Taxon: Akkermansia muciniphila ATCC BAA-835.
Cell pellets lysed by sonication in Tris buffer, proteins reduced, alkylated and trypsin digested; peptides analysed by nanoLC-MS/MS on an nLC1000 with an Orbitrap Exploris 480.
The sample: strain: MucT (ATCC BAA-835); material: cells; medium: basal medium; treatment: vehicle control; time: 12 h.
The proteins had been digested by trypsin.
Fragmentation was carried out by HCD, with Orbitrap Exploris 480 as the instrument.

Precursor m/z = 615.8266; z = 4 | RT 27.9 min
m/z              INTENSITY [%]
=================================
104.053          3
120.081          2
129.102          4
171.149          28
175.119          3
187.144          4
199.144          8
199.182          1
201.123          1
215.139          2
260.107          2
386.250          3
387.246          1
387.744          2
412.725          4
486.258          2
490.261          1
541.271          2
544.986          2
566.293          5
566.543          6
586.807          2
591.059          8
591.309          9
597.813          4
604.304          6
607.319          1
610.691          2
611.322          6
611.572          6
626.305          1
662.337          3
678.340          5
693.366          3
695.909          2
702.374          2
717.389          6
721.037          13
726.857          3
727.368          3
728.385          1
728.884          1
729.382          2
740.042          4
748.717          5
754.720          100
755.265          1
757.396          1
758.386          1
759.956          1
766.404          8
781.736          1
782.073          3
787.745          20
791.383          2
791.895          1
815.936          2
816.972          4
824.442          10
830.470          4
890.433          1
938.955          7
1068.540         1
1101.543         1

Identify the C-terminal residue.
Arginine (R)

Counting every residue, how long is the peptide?
The peptide has 20 residues.

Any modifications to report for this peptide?
Modifications to report: none.

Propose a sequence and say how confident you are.
#1 VVTKRPPTEEELTAMRFNWR (0.99)

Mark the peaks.
y18^3 (754.72) | a2 (171.15) | y19^3 (787.75) | y17^3 (721.04) | y19^4 iso1 (591.31) | b2 (199.14) | y19^4 (591.06) | y15^2 (938.96) | y18^4 iso1 (566.54) | prec-18^4 (611.32) | prec-17^4 (611.57) | y18^4 (566.29) | y16^3 (678.34) | internal LT-28 (187.14) | y9^2 (597.81) | y10^2 (662.34) | y1 (175.12) | y11^2 (726.86) | internal TKR (386.25) | imm(M) (104.05) | y12^2 (791.38) | y8^2 (541.27) | imm(F) (120.08) | internal LT (215.14) | y14^2 (890.43) | internal VT (201.12) | y15^3 (626.31)
Likely co-fragmented peptide: AAAHLPRVDAIGGSSAGVIINSEVR/4 at m/z 615.84, with y4 (490.26) | y5 (604.30) | y6 (717.39) | y7 (830.47)